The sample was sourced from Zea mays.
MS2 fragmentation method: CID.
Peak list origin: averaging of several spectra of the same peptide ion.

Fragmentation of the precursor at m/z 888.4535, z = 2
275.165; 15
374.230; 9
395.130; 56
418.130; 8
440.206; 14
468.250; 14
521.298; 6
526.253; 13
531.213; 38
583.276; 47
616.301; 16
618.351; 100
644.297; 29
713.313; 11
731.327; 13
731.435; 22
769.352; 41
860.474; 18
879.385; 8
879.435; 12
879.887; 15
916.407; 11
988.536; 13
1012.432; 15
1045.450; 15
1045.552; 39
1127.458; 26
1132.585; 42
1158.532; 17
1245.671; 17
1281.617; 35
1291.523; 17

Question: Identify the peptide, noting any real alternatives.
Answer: AIDC[Carbamidomethyl]ALSGQELPFVQK
Match confidence: confident
Lower-ranked matches: none found

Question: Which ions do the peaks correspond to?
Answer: y5 at 618.351; y10 at 1132.585; y9 at 1045.552; b5 at 531.213; b6 at 644.297; y6 at 731.435; y7 at 860.474; b11 at 1158.532; y11 at 1245.671; a6 at 616.301; y2 at 275.165; b10 at 1045.450; b7 at 731.327; y8 at 988.536; precursor-H2O++ at 879.435; b9 at 916.407; b7-H2O at 713.313; y3 at 374.230; y4 at 521.298